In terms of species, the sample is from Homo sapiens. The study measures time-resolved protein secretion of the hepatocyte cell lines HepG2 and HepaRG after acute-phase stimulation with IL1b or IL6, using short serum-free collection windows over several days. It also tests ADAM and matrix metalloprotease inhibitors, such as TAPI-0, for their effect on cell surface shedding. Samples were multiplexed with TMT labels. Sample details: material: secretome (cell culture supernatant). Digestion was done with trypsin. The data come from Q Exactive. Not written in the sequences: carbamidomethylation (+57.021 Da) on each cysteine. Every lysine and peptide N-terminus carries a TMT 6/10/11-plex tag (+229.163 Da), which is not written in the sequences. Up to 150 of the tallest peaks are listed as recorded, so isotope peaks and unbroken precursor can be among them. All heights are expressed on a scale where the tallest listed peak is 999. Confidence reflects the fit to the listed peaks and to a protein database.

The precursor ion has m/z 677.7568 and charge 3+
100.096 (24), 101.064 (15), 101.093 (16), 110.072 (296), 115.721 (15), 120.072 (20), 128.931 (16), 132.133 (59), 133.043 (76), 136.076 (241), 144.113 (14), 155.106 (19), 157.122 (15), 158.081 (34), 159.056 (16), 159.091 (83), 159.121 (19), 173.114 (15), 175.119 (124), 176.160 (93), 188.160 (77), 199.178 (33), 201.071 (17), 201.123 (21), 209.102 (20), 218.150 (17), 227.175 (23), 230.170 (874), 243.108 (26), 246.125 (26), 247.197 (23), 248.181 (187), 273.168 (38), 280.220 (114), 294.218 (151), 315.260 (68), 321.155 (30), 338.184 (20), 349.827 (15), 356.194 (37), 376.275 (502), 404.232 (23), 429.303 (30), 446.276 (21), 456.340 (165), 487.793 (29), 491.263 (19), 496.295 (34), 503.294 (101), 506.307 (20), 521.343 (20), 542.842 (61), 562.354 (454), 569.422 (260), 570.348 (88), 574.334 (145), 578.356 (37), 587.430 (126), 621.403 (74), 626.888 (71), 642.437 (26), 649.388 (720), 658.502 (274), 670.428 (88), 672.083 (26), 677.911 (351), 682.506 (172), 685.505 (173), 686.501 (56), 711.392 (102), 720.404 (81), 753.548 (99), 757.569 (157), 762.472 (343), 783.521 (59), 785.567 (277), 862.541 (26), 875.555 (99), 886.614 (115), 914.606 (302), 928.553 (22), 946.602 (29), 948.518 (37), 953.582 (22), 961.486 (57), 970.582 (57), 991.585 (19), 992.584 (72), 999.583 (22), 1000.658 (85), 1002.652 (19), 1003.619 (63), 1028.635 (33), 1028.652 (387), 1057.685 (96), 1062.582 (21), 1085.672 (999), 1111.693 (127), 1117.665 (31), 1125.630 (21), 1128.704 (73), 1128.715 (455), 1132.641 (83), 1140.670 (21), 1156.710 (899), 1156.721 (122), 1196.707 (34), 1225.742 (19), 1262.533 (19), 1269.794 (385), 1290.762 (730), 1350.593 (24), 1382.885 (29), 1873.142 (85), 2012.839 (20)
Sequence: KVVENGALLSWK, almost certain, 99%
Modified residues: only the fixed ones
Formula: C86[13C]12H162N19[15N]3O23
Calculated monoisotopic mass: 2030.2497 Da
Mass error: -0.5 ppm
Explained intensity: 58%
Bonds covered: 10 of 11
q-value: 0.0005
Species: Homo sapiens
Residues the ladder does not order: none
Peaks accounted for: 159.091 [immonium W], 201.123 [int LS], 227.175 [int LL], 230.170 [tag ion], 243.108 [int NGA], 273.168 [y(2)-NH3(2+)], 294.218 [b(1)(2+)], 356.194 [int NGAL], 376.275 [y(1)], 562.354 [y(2)], 570.348 [b(7)-NH3(2+)], 587.430 [b(1)], 626.888 [b(8)-NH3(2+)], 649.388 [y(3)], 658.502 [a(2)], 672.083 [p-NH3(3+)], 757.569 [a(3)], 762.472 [y(4)], 785.567 [b(3)], 875.555 [y(5)], 886.614 [a(4)], 914.606 [b(4)], 946.602 [y(6)], 1000.658 [a(5)], 1003.619 [y(7)], 1028.652 [b(5)], 1085.672 [b(6)], 1117.665 [y(8)], 1128.715 [a(7)], 1156.710 [b(7)], 1269.794 [b(8)], 1382.885 [b(9)]